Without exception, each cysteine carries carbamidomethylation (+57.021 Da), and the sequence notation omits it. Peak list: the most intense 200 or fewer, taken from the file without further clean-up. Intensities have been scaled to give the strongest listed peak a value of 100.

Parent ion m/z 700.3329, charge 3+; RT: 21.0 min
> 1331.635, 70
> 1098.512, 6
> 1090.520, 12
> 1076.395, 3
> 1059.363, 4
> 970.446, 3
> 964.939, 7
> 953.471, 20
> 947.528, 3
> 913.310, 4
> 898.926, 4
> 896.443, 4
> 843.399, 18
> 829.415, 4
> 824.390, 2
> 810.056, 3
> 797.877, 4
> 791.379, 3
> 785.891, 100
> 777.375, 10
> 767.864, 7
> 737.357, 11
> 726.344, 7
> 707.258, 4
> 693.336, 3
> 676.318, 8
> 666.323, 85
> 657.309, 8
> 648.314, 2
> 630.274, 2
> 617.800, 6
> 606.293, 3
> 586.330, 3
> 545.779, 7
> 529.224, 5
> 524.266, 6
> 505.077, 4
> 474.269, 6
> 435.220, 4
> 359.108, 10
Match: GLDQDPAAPGSHGGLSNYQSK
How sure: high, 99%
Modifications: none
Calculated mass: 2097.9716 Da
Precursor error: +2.5 ppm
Intensity explained: 77%
Identified fragments:
* 726.344 = y_6
* 896.443 = y_8
* 953.471 = y_9
* 1090.520 = y_10
* 617.800 = y_12(2+)
* 1331.635 = y_13
* 666.323 = y_13(2+)
* 737.357 = y_15(2+)
* 785.891 = y_16(2+)
* 843.399 = y_17(2+)
* 964.939 = y_19(2+)
* 529.224 = b_5
* 657.309 = y_13-18(2+)
* 693.336 = y_14-17(2+)
* 777.375 = y_16-17(2+)
* 898.926 = y_18-17(2+)

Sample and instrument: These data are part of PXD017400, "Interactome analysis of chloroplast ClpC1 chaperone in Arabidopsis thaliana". organism=Arabidopsis thaliana. Experimental condition: material: rosette leaf, StrepTactin affinity eluate. Proteolysis: trypsin. Tandem mass spectra were obtained on Q Exactive.